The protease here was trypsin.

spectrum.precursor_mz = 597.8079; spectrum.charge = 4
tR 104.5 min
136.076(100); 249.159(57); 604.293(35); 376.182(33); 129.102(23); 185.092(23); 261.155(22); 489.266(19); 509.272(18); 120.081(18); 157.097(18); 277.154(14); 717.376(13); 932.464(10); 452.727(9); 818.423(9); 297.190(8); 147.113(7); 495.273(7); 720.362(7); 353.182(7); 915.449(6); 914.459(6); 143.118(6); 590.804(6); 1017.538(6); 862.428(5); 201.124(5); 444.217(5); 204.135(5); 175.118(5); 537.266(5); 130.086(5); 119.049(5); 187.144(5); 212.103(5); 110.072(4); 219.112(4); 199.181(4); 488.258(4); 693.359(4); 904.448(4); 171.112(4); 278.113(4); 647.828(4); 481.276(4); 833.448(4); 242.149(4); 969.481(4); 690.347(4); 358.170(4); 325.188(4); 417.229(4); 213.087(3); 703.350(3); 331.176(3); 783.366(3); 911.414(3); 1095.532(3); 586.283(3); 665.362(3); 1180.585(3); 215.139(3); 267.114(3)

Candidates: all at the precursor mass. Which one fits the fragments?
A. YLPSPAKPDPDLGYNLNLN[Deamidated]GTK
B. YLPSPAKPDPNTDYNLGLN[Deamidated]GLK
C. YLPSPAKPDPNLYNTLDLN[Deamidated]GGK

(C)

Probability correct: 99%
Peak labels: Y immonium 136.076 | a2 249.159 | y6 604.293 | y4 376.182 | y1-H2O 129.102 | int PS 185.092 | y3 261.155 | y5 489.266 | int PAKPD 509.272 | int PS-CO 157.097 | b2 277.154 | y7 717.376 | y9 932.464 | y8 818.423 | int PAK 297.190 | y1 147.113 | b13-NH3^2+ 720.362 | int PSPA 353.182 | y9-NH3 915.449 | y9-H2O 914.459 | b11^2+ 590.804 | y2 204.135 | int PDPNL 537.266 | y1-NH3 130.086 | int TL-CO 187.144 | int PN 212.103 | int YN 278.113 | int PSPAK 481.276 | y4-H2O 358.170 | int PNL 325.188 | int PD 213.087 | y10 1095.532 | y6-H2O 586.283 | int TL 215.139